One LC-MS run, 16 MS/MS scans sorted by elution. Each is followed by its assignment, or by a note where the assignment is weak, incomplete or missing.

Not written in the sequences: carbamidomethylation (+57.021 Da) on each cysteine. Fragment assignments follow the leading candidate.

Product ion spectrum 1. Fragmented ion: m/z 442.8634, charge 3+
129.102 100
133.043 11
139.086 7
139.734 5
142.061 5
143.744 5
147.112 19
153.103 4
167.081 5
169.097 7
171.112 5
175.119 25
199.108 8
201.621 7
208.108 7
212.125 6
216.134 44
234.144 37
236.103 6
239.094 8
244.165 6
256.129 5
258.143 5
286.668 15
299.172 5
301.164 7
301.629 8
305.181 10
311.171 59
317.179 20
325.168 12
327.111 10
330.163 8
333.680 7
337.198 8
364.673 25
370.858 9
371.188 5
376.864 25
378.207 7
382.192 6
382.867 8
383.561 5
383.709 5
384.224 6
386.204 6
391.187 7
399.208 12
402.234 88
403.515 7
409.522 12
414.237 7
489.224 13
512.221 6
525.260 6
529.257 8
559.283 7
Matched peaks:
147.112  y1
234.144  y2
305.181  y3
402.234  y4
201.621  y4(2+)
330.163  y6(2+)
216.134  b2
317.179  b3
414.237  b4
129.102  y1-18
384.224  y4-18
364.673  y7-98(2+)
199.108  b2-17
299.172  b3-18
256.129  internal PAS
133.043  immonium C(cam)
Proposed sequence: SKTPSS(+79.97)PCPASK
Estimated confidence: 0.95

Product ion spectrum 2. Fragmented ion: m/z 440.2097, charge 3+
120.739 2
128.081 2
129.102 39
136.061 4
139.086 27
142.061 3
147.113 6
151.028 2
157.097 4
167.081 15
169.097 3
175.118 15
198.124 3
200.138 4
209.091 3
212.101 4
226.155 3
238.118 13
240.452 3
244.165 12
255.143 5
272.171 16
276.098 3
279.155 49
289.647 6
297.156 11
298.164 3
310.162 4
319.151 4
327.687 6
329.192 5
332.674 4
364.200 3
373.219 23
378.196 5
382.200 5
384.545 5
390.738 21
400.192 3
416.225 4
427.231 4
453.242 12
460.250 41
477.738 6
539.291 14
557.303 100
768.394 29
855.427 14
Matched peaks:
175.118  y1
272.171  y2
373.219  y3
460.250  y4
557.303  y5
279.155  y5(2+)
768.394  y7
855.427  y8
384.545  y11(3+)
255.143  y2-17
539.291  y5-18
167.081  b2-98
238.118  b3-98
453.242  b5-98
332.674  b7-98(2+)
169.097  internal PA
200.138  internal AK
212.101  internal PN
427.231  internal KSPN
Proposed sequence: S(+79.97)PAKSPNPSTPR
Estimated confidence: 0.99

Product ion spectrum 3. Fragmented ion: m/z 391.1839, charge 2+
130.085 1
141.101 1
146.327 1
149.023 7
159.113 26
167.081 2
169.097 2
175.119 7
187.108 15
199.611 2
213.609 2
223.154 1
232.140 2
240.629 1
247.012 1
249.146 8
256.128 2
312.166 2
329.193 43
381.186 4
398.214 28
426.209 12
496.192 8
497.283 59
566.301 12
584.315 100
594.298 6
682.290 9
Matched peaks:
175.119  y1
232.140  y2
329.193  y3
496.192  y4
682.290  y6
187.108  b2
312.166  y3-17
398.214  y4-98
199.611  y4-98(2+)
497.283  y5-98
249.146  y5-98(2+)
584.315  y6-98
169.097  b2-18
159.113  a2
Proposed sequence: VSVS(+79.97)PGR
Estimated confidence: 0.99

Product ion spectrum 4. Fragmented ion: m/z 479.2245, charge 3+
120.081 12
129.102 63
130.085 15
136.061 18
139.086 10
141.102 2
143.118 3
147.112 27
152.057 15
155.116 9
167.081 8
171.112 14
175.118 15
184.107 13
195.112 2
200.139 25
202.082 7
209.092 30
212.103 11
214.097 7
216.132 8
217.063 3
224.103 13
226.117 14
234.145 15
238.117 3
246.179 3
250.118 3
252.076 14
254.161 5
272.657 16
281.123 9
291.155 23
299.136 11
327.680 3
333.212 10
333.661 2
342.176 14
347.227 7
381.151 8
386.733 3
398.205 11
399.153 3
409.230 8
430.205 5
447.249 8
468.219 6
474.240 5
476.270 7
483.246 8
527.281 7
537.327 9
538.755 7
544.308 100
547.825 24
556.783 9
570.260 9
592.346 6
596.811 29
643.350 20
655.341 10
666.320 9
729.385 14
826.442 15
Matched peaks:
147.112  y1
246.179  y2
333.212  y3
447.249  y4
544.308  y5
272.657  y5(2+)
729.385  y7
826.442  y8
171.112  b2
129.102  y1-18
130.085  y1-17
527.281  y5-17
655.341  y6-17
327.680  y6-18(2+)
666.320  b8-98
143.118  a2
281.123  internal PNS-18
299.136  internal PNS
398.205  internal PNSV
Proposed sequence: LGASNS(+79.97)PGQPNSVK
Estimated confidence: 0.85
Next best: LGAS(+79.97)NSPGQPNSVK, 0.15
Localization is not certain.

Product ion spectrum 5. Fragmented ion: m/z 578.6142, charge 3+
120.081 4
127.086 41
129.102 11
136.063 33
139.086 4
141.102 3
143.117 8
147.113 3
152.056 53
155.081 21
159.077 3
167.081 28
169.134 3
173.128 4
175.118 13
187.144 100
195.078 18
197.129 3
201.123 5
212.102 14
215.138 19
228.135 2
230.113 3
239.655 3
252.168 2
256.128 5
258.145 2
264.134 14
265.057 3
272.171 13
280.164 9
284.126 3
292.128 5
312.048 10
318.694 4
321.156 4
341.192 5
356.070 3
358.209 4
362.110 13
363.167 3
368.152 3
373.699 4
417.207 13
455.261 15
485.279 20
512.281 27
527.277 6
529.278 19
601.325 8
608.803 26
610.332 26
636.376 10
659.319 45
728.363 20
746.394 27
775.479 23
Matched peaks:
147.113  y1
358.209  y3
455.261  y4
228.135  y4(2+)
512.281  y5
746.394  y7
373.699  y7(2+)
659.319  y12(2+)
215.138  b2
129.102  y1-18
610.332  y12-98(2+)
197.129  b2-18
187.144  a2
362.110  internal PPS(+79.97)
Proposed sequence: TLSDPPS(+79.97)PLPHGPPNK
Estimated confidence: 0.90

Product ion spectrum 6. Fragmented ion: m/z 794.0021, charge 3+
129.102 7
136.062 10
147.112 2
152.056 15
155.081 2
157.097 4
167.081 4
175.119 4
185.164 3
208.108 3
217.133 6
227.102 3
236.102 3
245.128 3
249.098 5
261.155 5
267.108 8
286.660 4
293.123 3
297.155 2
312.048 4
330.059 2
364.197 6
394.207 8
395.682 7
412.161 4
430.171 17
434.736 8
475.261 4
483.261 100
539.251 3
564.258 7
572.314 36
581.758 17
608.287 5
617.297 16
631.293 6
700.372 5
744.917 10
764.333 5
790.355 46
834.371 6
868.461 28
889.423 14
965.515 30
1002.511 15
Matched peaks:
175.119  y1
475.261  y5
572.314  y6
286.660  y6(2+)
700.372  y7
868.461  y9
434.736  y9(2+)
965.515  y10
483.261  y10(2+)
267.108  b2
430.171  b3
249.098  b2-18
412.161  b3-18
608.287  b5-18
129.102  internal GV-28
155.081  internal PG
157.097  internal GV
297.155  internal PAQ
394.207  internal PPAQ
Proposed sequence: EHYPVSS(+79.97)PSS(+79.97)PSPPAQPGGVSR
Estimated confidence: 0.30
Next best: EHYPVS(+79.97)SPSS(+79.97)PSPPAQPGGVSR, 0.15; EHYPVSS(+79.97)PSSPS(+79.97)PPAQPGGVSR, 0.10; EHYPVSSPSS(+79.97)PS(+79.97)PPAQPGGVSR, 0.10
Localization is not certain.

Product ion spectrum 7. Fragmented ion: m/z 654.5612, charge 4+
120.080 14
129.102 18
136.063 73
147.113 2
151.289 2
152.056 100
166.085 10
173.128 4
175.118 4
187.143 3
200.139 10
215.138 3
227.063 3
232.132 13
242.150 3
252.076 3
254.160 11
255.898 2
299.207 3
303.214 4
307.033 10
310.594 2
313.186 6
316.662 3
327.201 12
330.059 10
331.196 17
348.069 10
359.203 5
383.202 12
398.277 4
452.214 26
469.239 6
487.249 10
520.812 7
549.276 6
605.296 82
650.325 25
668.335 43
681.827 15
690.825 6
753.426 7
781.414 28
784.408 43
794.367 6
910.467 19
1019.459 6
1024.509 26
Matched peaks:
147.113  y1
331.196  y3
1019.459  y9
254.160  b2
383.202  b3
668.335  b6
781.414  b7
910.467  b8
1024.509  b9
129.102  y1-18
313.186  y3-18
487.249  y5-98
690.825  y13-98(2+)
549.276  b5-18
650.325  b6-18
753.426  a7
Proposed sequence: RPEPSTLENITDDKYATVSS(+79.97)PSK
Estimated confidence: 0.65
Next best: RPEPSTLENITDDKYATVS(+79.97)SPSK, 0.20; RPEPSTLENITDDKYAT(+79.97)VSSPSK, 0.05; RPEPSTLENITDDKY(+79.97)ATVSSPSK, 0.05
Localization is not certain.

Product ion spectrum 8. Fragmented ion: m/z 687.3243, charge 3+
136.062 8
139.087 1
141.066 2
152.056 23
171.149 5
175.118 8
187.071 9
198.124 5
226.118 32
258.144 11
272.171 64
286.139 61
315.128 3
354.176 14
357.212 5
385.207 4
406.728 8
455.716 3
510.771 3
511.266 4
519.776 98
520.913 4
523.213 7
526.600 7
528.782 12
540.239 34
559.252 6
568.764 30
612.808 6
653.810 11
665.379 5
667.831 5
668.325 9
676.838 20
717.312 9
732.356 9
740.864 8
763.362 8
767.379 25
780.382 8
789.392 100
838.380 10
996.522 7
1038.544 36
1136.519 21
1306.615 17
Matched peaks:
175.118  y1
272.171  y2
763.362  y6
455.716  y7(2+)
1136.519  y9
568.764  y9(2+)
838.380  y14(2+)
187.071  b2
286.139  b3
385.207  b4
665.379  y6-98
406.728  y7-98(2+)
1038.544  y9-98
519.776  y9-98(2+)
612.808  y11-98(2+)
676.838  y12-98(2+)
717.312  y12-17(2+)
740.864  y13-98(2+)
789.392  y14-98(2+)
258.144  a3
357.212  a4
198.124  internal PQ-28
226.118  internal PQ
315.128  internal QAD
354.176  internal PQQ
540.239  internal PQQAD
Proposed sequence: ADVVPQQADPEFPRAS(+79.97)PR
Estimated confidence: 0.99

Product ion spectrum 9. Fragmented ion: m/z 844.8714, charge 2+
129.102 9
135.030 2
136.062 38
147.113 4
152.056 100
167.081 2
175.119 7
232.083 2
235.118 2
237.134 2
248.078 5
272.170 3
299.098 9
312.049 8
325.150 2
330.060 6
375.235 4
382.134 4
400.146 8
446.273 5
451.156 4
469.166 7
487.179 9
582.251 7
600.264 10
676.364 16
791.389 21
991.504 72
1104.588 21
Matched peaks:
175.119  y1
375.235  y3
446.273  y4
676.364  y6
791.389  y7
991.504  y9
1104.588  y10
299.098  b4-98
400.146  b5-98
487.179  b6-98
600.264  b7-98
Proposed sequence: GS(+79.97)GDTSISIDTEASIR
Estimated confidence: 0.55
Next best: GSGDT(+79.97)SISIDTEASIR, 0.25; GSGDTS(+79.97)ISIDTEASIR, 0.15
Localization is not certain.

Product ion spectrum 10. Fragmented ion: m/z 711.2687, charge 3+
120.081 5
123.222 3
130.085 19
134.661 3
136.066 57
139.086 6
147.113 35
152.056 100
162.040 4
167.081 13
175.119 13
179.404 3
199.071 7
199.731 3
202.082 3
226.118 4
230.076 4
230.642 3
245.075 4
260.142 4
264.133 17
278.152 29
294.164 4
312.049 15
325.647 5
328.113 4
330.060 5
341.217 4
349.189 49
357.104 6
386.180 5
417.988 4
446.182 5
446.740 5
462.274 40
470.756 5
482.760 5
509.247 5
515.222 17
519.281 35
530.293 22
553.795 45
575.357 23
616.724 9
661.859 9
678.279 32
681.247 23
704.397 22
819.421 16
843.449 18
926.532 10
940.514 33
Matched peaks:
147.113  y1
278.152  y2
349.189  y3
462.274  y4
575.357  y5
704.397  y6
819.421  y7
230.076  b2
386.180  b3
515.222  b4
678.279  b5
130.085  y1-17
260.142  y2-18
509.247  y9-98(2+)
202.082  a2
Proposed sequence: NDREYDS(+79.97)GDT(+79.97)DEIIAMK
Estimated confidence: 0.90

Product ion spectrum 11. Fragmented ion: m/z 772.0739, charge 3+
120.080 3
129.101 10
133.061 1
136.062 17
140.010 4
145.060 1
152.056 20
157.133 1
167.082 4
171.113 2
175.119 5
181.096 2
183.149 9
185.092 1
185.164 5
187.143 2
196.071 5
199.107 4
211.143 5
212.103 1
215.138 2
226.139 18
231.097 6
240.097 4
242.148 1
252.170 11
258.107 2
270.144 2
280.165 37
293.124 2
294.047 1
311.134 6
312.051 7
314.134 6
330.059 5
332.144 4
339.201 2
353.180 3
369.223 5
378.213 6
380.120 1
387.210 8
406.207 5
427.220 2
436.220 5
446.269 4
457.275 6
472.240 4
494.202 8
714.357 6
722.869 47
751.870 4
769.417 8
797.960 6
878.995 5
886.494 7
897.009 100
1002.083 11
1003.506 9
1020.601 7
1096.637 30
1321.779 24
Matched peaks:
175.119  y1
446.269  y4
387.210  y7(2+)
886.494  y8
1096.637  y10
1321.779  y12
797.960  y15(2+)
897.009  y17(2+)
1002.083  y19(2+)
145.060  b2
294.047  b3-18
311.134  b4-98
270.144  internal PTA
472.240  internal PTATT
Proposed sequence: GSS(+79.97)PLPTATTPKPLIPTEASIR
Estimated confidence: 0.95

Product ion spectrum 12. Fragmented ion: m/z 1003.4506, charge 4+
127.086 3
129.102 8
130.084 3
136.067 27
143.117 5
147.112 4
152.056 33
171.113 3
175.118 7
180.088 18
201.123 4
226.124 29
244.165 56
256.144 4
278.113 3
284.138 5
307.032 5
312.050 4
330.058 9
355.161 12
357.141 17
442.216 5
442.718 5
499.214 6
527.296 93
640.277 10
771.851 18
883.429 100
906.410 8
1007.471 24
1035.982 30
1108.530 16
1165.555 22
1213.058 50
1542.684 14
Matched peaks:
147.112  y1
244.165  y2
527.296  y4
883.429  y8
442.216  y8(2+)
1108.530  y10
1165.555  y11
1007.471  y19(2+)
1035.982  y20(2+)
1213.058  y23(2+)
171.113  b2
129.102  y1-18
130.084  y1-17
499.214  b6-18
143.117  a2
201.123  internal LS
256.144  internal PW-28
278.113  internal NY
284.138  internal PW
355.161  internal PQE
357.141  internal GSDP
442.718  y8(2+)+i
Proposed sequence: GLSGSDPTLNYNSLS(+79.97)PQEGPPNHSTSQGPQPGSDPWPK
Estimated confidence: 0.25
Next best: GLSGS(+79.97)DPTLNYNSLSPQEGPPNHSTSQGPQPGSDPWPK, 0.20; GLS(+79.97)GSDPTLNYNSLSPQEGPPNHSTSQGPQPGSDPWPK, 0.20; GLSGSDPTLNYNS(+79.97)LSPQEGPPNHSTSQGPQPGSDPWPK, 0.15
Localization is not certain.

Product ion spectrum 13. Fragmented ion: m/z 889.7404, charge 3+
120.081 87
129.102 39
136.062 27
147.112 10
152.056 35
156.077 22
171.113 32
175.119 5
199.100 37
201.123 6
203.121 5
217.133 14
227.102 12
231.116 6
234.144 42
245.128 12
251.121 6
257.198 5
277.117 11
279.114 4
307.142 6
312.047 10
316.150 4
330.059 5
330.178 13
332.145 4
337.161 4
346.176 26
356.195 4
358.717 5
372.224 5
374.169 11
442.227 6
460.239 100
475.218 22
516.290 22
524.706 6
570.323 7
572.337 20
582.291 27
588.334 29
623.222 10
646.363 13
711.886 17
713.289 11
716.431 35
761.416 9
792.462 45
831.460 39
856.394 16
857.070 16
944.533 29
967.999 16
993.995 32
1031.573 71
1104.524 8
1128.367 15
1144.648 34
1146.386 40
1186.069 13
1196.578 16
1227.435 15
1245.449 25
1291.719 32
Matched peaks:
147.112  y1
234.144  y2
460.239  y4
588.334  y5
716.431  y6
358.717  y6(2+)
831.460  y7
944.533  y8
1031.573  y9
516.290  y9(2+)
1144.648  y10
1291.719  y11
646.363  y11(2+)
711.886  y12(2+)
761.416  y13(2+)
346.176  b3
475.218  b4
1146.386  b9
1245.449  b10
129.102  y1-18
442.227  y4-18
570.323  y5-18
967.999  y17-98(2+)
1186.069  y20-98(2+)
1128.367  b9-18
1227.435  b10-18
171.113  a2
857.070  p-98(3+)
201.123  internal LS
203.121  internal VM-28
217.133  internal PF-28
227.102  internal PE
231.116  internal VM
245.128  internal PF
251.121  internal MF-28
257.198  internal KK
277.117  internal FE
279.114  internal MF
316.150  internal SEV
372.224  internal DKK
374.169  internal PFE
120.081  immonium F
Proposed sequence: TPFECS(+79.97)QSEVMFLSLDKKPESK
Estimated confidence: 0.55
Next best: TPFECSQS(+79.97)EVMFLSLDKKPESK, 0.40
Localization is not certain.

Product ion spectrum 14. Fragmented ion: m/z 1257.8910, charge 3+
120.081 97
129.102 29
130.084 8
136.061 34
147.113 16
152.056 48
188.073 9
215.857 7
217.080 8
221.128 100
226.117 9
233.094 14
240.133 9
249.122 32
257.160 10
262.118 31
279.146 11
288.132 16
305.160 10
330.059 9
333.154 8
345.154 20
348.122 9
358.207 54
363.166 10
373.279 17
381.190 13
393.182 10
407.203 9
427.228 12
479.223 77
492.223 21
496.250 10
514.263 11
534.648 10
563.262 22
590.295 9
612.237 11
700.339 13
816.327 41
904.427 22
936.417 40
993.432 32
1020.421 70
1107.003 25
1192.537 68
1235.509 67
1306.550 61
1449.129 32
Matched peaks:
147.113  y1
358.207  y3
612.237  y5
816.327  y7
1020.421  y9
1235.509  y11
1306.550  y12
249.122  b2
363.166  b4
129.102  y1-18
130.084  y1-17
427.228  y4-98
514.263  y5-98
288.132  b3-18
345.154  b4-18
492.223  b5-18
563.262  b6-18
221.128  a2
257.160  internal QK
262.118  internal FGG
333.154  internal QGF
120.081  immonium F
Proposed sequence: TFGGFASSSFGEQKPTGTFSSGGGSVASQGFGFSS(+79.97)PNK
Estimated confidence: 0.85

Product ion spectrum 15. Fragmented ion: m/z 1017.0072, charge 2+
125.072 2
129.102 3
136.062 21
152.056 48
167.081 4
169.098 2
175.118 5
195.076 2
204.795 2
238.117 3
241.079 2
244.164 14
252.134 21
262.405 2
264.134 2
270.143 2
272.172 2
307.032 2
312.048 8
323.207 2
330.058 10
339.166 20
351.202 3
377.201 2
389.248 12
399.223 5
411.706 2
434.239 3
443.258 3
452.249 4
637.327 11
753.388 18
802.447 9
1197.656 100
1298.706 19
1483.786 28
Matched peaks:
175.118  y1
389.248  y3
802.447  y7
1197.656  y11
1298.706  y12
1483.786  y14
270.143  b3
252.134  b3-18
339.166  b4-98
452.249  b5-98
637.327  b7-98
169.098  internal PA
Proposed sequence: TPAS(+79.97)INATPANINLADLTR
Estimated confidence: 0.60
Next best: T(+79.97)PASINATPANINLADLTR, 0.30
Localization is not certain.

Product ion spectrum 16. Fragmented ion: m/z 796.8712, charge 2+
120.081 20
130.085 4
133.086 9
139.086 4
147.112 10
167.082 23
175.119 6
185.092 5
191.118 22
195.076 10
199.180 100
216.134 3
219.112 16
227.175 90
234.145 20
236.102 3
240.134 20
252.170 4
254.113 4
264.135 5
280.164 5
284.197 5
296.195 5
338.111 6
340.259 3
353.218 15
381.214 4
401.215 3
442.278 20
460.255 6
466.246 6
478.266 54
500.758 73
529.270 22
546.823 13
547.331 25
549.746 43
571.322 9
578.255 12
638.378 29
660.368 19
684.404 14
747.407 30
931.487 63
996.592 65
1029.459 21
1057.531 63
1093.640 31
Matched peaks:
147.112  y1
234.145  y2
381.214  y3
478.266  y4
1029.459  y9
227.175  b2
340.259  b3
130.085  y1-17
216.134  y2-18
460.255  y4-18
660.368  y6-98
747.407  y7-98
931.487  y9-98
466.246  y9-98(2+)
549.746  y10-98(2+)
578.255  y11-98(2+)
199.180  a2
167.082  internal PS-18
185.092  internal PS
284.197  internal LLG
338.111  internal LGS(+79.97)
120.081  immonium F
Proposed sequence: LLLGS(+79.97)PSSLS(+79.97)PFSK
Estimated confidence: 0.98

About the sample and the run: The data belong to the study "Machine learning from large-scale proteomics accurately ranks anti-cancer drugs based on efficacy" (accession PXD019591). Species sampled: Homo sapiens. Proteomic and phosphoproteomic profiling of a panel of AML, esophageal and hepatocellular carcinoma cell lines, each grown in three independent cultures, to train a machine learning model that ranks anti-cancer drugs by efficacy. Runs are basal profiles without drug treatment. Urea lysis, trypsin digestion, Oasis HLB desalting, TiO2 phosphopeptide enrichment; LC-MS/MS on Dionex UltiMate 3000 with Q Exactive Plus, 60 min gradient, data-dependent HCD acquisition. The sample: material: cancer cell line. The digestion used trypsin. Recorded on Q Exactive Plus.